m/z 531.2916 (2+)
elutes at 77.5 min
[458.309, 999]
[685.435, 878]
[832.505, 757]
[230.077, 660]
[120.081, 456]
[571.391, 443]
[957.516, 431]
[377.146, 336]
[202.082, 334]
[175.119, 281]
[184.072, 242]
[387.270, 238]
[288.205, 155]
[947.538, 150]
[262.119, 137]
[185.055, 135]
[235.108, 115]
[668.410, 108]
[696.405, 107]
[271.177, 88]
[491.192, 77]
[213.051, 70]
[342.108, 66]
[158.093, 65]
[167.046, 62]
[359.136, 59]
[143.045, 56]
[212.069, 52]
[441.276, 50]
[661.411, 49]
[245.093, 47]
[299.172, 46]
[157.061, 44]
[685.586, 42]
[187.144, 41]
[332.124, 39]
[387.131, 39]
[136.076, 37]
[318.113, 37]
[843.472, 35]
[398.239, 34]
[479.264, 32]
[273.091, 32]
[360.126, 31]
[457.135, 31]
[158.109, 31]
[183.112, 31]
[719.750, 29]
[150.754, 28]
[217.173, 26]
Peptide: NDFNIAVIR (very strong)
Elemental formula: C47H76N14O14
Theoretical neutral mass: 1060.5665 Da
Precursor mass error: +2.0 ppm
Matched intensity: 77%
Backbone bonds with an ion: 8 of 8
Species: Ramazzottius varieornatus
Observed mass: 1060.569 Da
Residues whose order the peaks leave open: none
Identified fragments:
immonium F	120.081
y1-NH3	158.093
y1	175.119
a2	202.082
b2-H2O	212.069
b2-NH3	213.051
b2	230.077
internal-FN	262.119
y2-NH3	271.177
y2	288.205
internal-NIA	299.172
b3-H2O	359.136
b3	377.146
y3	387.270
internal-NIAV	398.239
y4	458.309
b4	491.192
y5	571.391
y6-NH3	668.410
y6	685.435
y7	832.505
y8	947.538

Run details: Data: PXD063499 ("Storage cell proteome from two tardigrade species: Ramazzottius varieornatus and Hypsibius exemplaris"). Species in the dataset: Ramazzottius varieornatus and Hypsibius exemplaris. Recorded for this sample: material: storage cells; treatment: starved 48 h. Digestion was done with trypsin. Setup: Orbitrap Exploris 480, HCD.